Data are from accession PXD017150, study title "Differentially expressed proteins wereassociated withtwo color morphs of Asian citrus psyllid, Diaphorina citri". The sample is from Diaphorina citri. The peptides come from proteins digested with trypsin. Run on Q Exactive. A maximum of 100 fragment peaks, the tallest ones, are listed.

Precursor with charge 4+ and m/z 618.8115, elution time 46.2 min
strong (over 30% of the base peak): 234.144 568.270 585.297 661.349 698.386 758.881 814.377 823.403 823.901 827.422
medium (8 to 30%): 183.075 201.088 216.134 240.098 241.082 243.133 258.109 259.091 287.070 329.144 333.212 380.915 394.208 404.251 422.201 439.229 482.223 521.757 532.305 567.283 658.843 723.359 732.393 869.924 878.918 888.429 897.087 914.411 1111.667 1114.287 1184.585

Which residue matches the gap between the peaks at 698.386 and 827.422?
Observed 129.036, residue mass 129.043, matched to glutamate (E).

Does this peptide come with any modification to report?
Nope.

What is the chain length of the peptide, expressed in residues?
Peptide length = 22 residues.

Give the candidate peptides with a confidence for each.
KAQQELEEAEERADLAEQAVSK (secure)

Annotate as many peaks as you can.
234.14 -> y2 +SK; 333.21 -> y3 +V; 404.25 -> y4 +A; 532.31 -> y5 +Q; 661.35 -> y6 +E; 732.39 -> y7 +A; 658.84 -> y12²⁺; 723.36 -> y13²⁺ +E; 758.88 -> y14²⁺ +A; 823.40 -> y15²⁺ +E; 585.30 -> b5; 698.39 -> b6 +L; 827.42 -> b7 +E; 814.38 -> b14²⁺; 216.13 -> y2-H2O; 878.92 -> y16-H2O²⁺; 439.23 -> b4-NH3; 567.28 -> b5-H2O; 568.27 -> b5-NH3; 183.08 -> internal EA-H2O; 201.09 -> internal EA; 240.10 -> internal QE-H2O; 241.08 -> internal EE-H2O; 243.13 -> internal EL; 258.11 -> internal QE; 259.09 -> internal EE; 329.14 -> internal AEQ; 823.90 -> y15²⁺ M+1

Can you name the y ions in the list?
y2, y3, y4, y5, y6, y7, y12, y13, y14 and y15.

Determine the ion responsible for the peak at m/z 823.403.
Identity of m/z 823.403: y15²⁺ - the last 15 residues (EAEERADLAEQAVSK), charge 2+.

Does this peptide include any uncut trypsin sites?
It contains 2, located after K1 and R12.

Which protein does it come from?
Myosin heavy chain, muscle-like (LOC103512418, A0A3Q0IZQ4), residues 1165 to 1186.